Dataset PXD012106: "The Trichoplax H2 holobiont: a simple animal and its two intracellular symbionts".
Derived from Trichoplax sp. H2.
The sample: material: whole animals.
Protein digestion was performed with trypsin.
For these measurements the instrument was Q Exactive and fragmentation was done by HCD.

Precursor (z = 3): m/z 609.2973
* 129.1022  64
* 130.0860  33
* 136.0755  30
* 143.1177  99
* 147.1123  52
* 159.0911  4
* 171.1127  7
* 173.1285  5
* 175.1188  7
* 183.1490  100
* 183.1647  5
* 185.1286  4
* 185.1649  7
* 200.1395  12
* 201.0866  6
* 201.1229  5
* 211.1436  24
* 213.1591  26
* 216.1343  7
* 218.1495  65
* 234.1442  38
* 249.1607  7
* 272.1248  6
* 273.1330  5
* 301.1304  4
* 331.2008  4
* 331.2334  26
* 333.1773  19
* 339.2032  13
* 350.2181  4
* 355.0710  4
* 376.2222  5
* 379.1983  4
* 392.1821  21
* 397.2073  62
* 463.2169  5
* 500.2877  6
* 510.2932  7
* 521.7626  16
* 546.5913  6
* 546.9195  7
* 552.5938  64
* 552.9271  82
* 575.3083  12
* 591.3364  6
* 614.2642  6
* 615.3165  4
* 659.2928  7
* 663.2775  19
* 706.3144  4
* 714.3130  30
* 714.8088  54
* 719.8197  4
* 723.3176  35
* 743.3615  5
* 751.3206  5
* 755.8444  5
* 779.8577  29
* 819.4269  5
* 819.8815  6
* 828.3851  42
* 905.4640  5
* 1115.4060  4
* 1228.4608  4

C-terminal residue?
It is lysine (K).

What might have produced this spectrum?
GIPIQC(+57.02)DHSKDEDIAK, confident, 99%

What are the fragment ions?
147.11 -> y1 +K, 218.15 -> y2 +A, 331.23 -> y3 +I, 575.31 -> y5 +ED, 905.46 -> y8 +SKD, 521.76 -> y9^2 +H, 659.29 -> y11^2 +C(+57.02)D, 723.32 -> y12^2 +Q, 779.86 -> y13^2 +I, 828.39 -> y14^2 +P, 552.59 -> y14^3, 171.11 -> b2 +GI, 129.10 -> y1-H2O, 130.09 -> y1-NH3, 200.14 -> y2-H2O, 201.12 -> y2-NH3, 714.31 -> y12-H2O^2, 714.81 -> y12-NH3^2, 819.88 -> y14-NH3^2, 143.12 -> a2, 183.15 -> IP-CO internal, 185.13 -> IA internal, 211.14 -> IP internal, 216.13 -> SK internal, 339.20 -> PIQ internal, 751.32 -> PIQC(+57.02)DH internal, 552.93 -> y14^3 isotope